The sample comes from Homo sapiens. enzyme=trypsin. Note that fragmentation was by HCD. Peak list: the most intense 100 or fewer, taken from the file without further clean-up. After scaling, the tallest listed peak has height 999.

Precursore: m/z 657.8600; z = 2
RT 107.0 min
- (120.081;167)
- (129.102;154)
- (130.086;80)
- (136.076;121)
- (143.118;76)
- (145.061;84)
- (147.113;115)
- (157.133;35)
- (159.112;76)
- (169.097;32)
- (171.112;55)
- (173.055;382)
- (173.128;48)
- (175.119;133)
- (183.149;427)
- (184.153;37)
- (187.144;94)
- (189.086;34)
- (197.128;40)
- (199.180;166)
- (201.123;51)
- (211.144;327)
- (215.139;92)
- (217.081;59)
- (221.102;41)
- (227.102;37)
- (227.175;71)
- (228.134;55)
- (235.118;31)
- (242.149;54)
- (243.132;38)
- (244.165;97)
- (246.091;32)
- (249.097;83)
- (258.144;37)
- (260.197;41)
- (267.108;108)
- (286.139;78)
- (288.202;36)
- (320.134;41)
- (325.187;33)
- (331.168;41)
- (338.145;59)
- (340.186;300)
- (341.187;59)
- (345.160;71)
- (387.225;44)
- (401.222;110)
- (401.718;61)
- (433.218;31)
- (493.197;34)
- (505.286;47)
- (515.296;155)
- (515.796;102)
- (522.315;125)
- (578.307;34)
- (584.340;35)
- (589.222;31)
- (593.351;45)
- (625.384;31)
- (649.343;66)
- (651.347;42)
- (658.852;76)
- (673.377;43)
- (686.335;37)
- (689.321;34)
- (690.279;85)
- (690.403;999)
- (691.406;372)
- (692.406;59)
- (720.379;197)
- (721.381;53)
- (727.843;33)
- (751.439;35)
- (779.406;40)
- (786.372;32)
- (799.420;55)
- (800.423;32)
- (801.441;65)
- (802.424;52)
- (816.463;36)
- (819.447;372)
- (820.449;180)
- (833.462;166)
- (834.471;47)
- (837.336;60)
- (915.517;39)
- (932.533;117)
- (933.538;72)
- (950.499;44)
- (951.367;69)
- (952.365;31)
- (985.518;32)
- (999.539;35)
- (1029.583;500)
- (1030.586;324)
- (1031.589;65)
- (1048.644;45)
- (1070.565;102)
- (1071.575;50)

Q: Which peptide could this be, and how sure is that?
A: [+43.0058]-EIPIEPAPHLR
Confidence in the match: firm, 99%

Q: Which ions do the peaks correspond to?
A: 145.061: a1, 169.097: internal PA, 173.055: b1, 175.119: y1, 183.149: internal IP-CO, 184.153: internal IP-CO isotope, 211.144: internal IP, 215.139: internal IE-CO, 227.102: internal EP, 235.118: internal PH, 243.132: internal IE, 258.144: a2, 286.139: b2, 288.202: y2, 340.186: internal PIE, 341.187: internal PIE isotope, 401.222: y7-H2O 2+, 401.718: y7-NH3 2+, 505.286: y4-NH3, 515.296: y9 2+, 515.796: y9 2+ isotope, 522.315: y4, 593.351: y5, 649.343: parent-NH3 2+, 673.377: y6-NH3, 690.403: y6, 691.406: y6 isotope, 692.406: y6 2nd isotope, 801.441: y7-H2O, 802.424: y7-NH3, 819.447: y7, 820.449: y7 isotope, 932.533: y8, 933.538: y8 isotope, 1029.583: y9, 1030.586: y9 isotope, 1031.589: y9 2nd isotope

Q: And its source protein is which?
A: E3 ubiquitin-protein ligase Midline-1 (MID1, O15344), residues 592 to 602.

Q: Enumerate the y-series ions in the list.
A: y1, y2, y4, y5, y6, y7, y8 and y9.